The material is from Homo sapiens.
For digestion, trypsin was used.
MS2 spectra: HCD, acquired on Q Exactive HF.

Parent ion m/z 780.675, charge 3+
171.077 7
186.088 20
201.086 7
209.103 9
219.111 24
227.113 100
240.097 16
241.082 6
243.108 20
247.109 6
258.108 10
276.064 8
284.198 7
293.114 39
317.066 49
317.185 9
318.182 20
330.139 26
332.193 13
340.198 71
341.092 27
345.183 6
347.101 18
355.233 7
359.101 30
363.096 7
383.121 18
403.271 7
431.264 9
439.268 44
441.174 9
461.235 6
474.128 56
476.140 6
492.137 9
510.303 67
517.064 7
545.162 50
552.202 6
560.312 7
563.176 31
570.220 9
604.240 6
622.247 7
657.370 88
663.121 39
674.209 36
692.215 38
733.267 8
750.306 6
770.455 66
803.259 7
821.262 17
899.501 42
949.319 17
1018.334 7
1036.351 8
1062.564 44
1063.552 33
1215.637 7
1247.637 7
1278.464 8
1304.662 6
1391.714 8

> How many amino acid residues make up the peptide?
It has 21 residues.

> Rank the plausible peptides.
{"ESC(cam)DAEEQSGGQYELFAVIAH": "99%"}

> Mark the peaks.
227.113 [y2], 340.198 [y3], 439.268 [y4], 510.303 [y5], 657.370 [y6], 770.455 [y7], 899.501 [y8], 1062.564 [y9], 1247.637 [y11], 1304.662 [y12], 492.137 [b4], 563.176 [b5], 692.215 [b6], 821.262 [b7], 949.319 [b8], 1036.351 [b9], 1278.464 [b12], 209.103 [y2-H2O], 359.101 [b3-H2O], 474.128 [b4-H2O], 545.162 [b5-H2O], 674.209 [b6-H2O], 803.259 [b7-H2O], 1018.334 [b9-H2O], 186.088 [internal GQ], 201.086 [internal AE], 219.111 [internal FA], 240.097 [internal EQ-H2O], 243.108 [internal GGQ], 258.108 [internal EQ], 276.064 [internal C(cam)D], 284.198 [internal AVI], 293.114 [internal YE], 318.182 [internal FAV], 330.139 [internal QSGG], 347.101 [internal C(cam)DA], 355.233 [internal AVIA], 363.096 [internal SC(cam)D], 431.264 [internal LFAV], 476.140 [internal C(cam)DAE]

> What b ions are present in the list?
b4, b5, b6, b7, b8, b9 and b12.